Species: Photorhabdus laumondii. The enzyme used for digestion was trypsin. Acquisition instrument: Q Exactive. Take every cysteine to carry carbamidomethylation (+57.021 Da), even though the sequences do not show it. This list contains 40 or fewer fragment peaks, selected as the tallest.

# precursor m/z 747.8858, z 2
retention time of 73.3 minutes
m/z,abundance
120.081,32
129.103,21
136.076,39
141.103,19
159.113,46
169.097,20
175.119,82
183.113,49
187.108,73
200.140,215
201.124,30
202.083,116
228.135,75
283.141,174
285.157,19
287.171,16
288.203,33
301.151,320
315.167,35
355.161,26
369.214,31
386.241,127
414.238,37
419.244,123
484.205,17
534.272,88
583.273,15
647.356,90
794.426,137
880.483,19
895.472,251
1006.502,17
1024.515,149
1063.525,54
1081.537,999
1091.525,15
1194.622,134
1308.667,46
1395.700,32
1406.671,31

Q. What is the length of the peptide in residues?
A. Peptide length = 13 residues.

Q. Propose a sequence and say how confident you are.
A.
  VSNIGETFLDMLR (0.99)

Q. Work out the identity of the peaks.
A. 1081.537 = y9, 301.151 = b3, 895.472 = y7, 200.140 = NI-CO internal, 283.141 = b3-H2O, 1024.515 = y8, 794.426 = y6, 1194.622 = y10, 386.241 = a4, 419.244 = y3, 202.083 = SN internal, 647.356 = y5, 534.272 = y4, 175.119 = y1, 228.135 = NI internal, 187.108 = b2, 1063.525 = y9-H2O, 159.113 = a2, 1308.667 = y11, 414.238 = b4, 315.167 = SNI internal, 288.203 = y2, 1395.700 = y12, 120.081 = imm F, 169.097 = b2-H2O, 285.157 = NIG internal, 1006.502 = y8-H2O, 583.273 = b6-NH3

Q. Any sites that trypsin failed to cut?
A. None present.